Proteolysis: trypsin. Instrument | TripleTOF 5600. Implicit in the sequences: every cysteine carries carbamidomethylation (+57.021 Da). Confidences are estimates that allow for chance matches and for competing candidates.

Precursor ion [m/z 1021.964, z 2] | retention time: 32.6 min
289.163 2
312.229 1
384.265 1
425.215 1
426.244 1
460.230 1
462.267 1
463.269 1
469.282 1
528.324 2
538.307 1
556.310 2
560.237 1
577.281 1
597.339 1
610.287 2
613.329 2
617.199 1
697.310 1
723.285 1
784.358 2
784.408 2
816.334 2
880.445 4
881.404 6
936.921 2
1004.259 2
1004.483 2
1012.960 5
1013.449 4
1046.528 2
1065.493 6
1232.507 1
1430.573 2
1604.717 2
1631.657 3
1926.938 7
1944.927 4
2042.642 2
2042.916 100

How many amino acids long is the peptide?
Length: 22 residues.

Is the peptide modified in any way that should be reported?
Yes, specifically phosphorylation on S11.

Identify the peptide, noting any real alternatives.
* GLGLAGSGPTS(ph)PSPSSSSFGGR 0.95

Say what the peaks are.
289.163 is y3 | 469.282 is b6 | 538.307 is b7-H2O | 556.310 is b7 | 610.287 is y6 | 613.329 is b8 | 784.358 is y8 | 816.334 is y17++ | 880.445 is b11-H3PO4 | 881.404 is y9 | 936.921 is y20++ | 1012.960 is prec-H2O++ | 1013.449 is prec-NH3++ | 1065.493 is y11 | 1232.507 is y12 | 1430.573 is y14 | 1604.717 is y18-H3PO4 | 1631.657 is y17 | 2042.916 is prec